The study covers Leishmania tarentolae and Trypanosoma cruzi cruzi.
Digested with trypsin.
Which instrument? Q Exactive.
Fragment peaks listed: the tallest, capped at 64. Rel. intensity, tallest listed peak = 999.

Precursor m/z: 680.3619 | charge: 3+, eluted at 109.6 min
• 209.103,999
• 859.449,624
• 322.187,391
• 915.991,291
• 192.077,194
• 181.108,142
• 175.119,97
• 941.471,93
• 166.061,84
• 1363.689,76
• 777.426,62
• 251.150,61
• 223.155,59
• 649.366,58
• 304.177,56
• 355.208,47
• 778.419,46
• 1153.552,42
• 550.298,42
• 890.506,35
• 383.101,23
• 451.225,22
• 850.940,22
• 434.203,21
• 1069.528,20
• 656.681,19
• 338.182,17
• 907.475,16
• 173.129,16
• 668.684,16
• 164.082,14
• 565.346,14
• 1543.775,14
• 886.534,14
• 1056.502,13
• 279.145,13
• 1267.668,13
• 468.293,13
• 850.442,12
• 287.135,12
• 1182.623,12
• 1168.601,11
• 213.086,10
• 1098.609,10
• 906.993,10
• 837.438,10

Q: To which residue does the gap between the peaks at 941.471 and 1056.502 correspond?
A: The gap comes to 115.031. The residue that fits is aspartate (D), residue mass 115.027.

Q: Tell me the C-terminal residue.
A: It is arginine (R).

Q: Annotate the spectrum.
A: 175.119 [y1 +R]; 451.225 [y3 +FE]; 550.298 [y4 +V]; 649.366 [y5 +V]; 941.471 [y7 +YE]; 1056.502 [y8 +D]; 1153.552 [y9 +P]; 1363.689 [y11 +PL]; 859.449 [y14++ +PTR]; 915.991 [y15++ +L]; 656.681 [y16+++ +H]; 209.103 [b2 +AH]; 322.187 [b3 +L]; 1098.609 [b10]; 287.135 [y2-NH3]; 434.203 [y3-NH3]; 850.442 [y14-H2O++]; 850.940 [y14-NH3++]; 906.993 [y15-H2O++]; 907.475 [y15-NH3++]; 304.177 [b3-H2O]; 181.108 [a2]; 213.086 [internal PD]; 223.155 [internal HL-CO]; 251.150 [internal HL]; 355.208 [internal PTR]; 468.293 [internal LPTR]; 565.346 [internal PTRPL]

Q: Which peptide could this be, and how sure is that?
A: AHLPTRPLPDYEVVFER - near certain, 99%